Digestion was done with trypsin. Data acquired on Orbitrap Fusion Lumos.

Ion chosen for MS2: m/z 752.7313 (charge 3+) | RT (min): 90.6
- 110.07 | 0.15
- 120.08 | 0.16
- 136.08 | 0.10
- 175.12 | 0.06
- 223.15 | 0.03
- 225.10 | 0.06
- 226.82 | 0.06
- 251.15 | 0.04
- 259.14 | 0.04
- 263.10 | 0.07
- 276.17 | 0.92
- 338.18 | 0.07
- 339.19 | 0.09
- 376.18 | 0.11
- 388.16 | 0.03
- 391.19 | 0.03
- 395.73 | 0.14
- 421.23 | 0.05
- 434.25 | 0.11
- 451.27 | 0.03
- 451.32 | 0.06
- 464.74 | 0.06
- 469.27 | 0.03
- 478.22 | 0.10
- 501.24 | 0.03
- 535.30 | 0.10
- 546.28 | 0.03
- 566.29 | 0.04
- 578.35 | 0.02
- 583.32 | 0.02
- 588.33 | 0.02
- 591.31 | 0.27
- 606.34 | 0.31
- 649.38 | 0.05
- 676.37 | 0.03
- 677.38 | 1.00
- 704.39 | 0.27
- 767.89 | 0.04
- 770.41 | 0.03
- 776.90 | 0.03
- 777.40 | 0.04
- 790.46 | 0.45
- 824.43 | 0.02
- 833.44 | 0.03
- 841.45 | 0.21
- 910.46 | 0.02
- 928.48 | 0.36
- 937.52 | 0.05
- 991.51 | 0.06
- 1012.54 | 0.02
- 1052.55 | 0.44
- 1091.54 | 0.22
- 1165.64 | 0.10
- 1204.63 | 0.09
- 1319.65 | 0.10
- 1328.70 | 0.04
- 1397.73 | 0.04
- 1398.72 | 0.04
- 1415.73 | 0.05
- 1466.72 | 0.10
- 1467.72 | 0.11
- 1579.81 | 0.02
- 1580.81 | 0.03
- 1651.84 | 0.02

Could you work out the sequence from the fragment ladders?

For the precursor at m/z 752.7313 in charge state 3+, the neutral mass is 2255.172 Da.

y series, reading in from the C-terminus, initial value water plus a proton (19.018):
y1 175.12: +156.10 = R
y2 276.17: +101.05 = T
y3 391.19: +115.02 = D
y4 478.22: +87.03 = S
y5 591.31: +113.09 = L/I
y6 704.39: +113.08 = L/I
y7 841.45: +137.06 = H
y8 928.48: +87.03 = S
y9 1091.54: +163.06 = Y
y10 1204.63: +113.09 = L/I
y11 1319.65: +115.02 = D
y12 1466.72: +147.07 = F
y13 1579.81: +113.09 = L/I
Interval from the last y ion to the full peptide (MH+): 676.37 = tentatively W + W, after taking off the terminal +304.21

The b-ion series, read from the N-terminus, with a start of 1.007 (one proton):
b1 434.25: +433.24 = E with the terminal +304.21
b2 535.30: +101.05 = T
b3 606.34: +71.04 = A
b4 677.38: +71.04 = A
b5 790.46: +113.08 = L/I
b6 937.52: +147.06 = F
b7 1052.55: +115.03 = D
b8 1165.64: +113.09 = L/I
b9 1328.70: +163.06 = Y
b10 1415.73: +87.03 = S

The match is [+304.2071]-ETAAIFDLYSHLLSDTR (calculated mass 2255.176 Da). Telling L from I takes more than these masses.

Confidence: 99%
Marked peaks: 175.12: y1 | 276.17: y2 | 391.19: y3 | 478.22: y4 | 591.31: y5 | 704.39: y6 | 841.45: y7 | 421.23: y7(2+) | 928.48: y8 | 464.74: y8(2+) | 1091.54: y9 | 546.28: y9(2+) | 1204.63: y10 | 1319.65: y11 | 1466.72: y12 | 1579.81: y13 | 434.25: b1 | 535.30: b2 | 606.34: b3 | 677.38: b4 | 790.46: b5 | 937.52: b6 | 1052.55: b7 | 1165.64: b8 | 1328.70: b9 | 1415.73: b10 | 776.90: b11(2+) | 833.44: b12(2+) | 259.14: y2-NH3 | 824.43: y7-NH3 | 588.33: b3-H2O | 1397.73: b10-H2O | 767.89: b11-H2O(2+) | 578.35: a3 | 649.38: a4 | 223.15: int. HL-CO | 225.10: int. SH | 251.15: int. HL | 263.10: int. FD | 338.18: int. SHL | 376.18: int. IFD | 388.16: int. YSH | 451.27: int. SHLL | 501.24: int. LYSH | 110.07: imm. H | 120.08: imm. F | 136.08: imm. Y | 777.40: b11(2+)+i | 1398.72: b10-H2O+i | 1467.72: y12+i | 1580.81: y13+i